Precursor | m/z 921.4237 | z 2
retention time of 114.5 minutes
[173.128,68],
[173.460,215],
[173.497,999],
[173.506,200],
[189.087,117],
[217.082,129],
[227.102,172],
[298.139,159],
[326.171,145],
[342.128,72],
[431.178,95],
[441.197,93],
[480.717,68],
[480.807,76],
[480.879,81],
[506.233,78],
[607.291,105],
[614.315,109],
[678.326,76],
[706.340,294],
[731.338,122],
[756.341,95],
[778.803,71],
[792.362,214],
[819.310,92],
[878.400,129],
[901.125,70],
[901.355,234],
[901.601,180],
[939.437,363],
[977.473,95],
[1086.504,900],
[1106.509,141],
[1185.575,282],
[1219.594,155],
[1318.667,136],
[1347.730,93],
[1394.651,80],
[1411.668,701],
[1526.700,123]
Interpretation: DTVDPEVFFNATGC(cm)LR
Estimated confidence: 0.99
Calculated monoisotopic mass: 1840.8302 Da | Precursor error: +1.5 ppm | Share of listed intensity explained: 56% | Bond coverage: 10 of 15 | Protein match: Plakophilin-1 (PKP1, A0A8D0MVV2) | Position in protein: 397-412 | Measured neutral mass: 1840.833 Da | Stretches of unproven order: D1-T2, P5-E6, G13-R16
Fragment annotation:
| m/z | ion |
|---|---|
| 189.087 | a2 |
| 217.082 | b2 |
| 227.102 | internal PE |
| 298.139 | b3-H2O |
| 326.171 | internal PEV |
| 342.128 | internal DPE |
| 431.178 | b4 |
| 441.197 | internal VDPE |
| 506.233 | y4 |
| 607.291 | y5 |
| 678.326 | y6 |
| 706.340 | y12^2 |
| 756.341 | b7 |
| 792.362 | y7 |
| 939.437 | y8 |
| 1086.504 | y9 |
| 1185.575 | y10 |
| 1394.651 | y12-NH3 |
| 1411.668 | y12 |
| 1526.700 | y13 |

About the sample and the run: The sample was prepared from Sus scrofa. Experimental condition: material: vocal fold; treatment: native (not decellularized). Digested with trypsin. Instrument of acquisition: Orbitrap Fusion.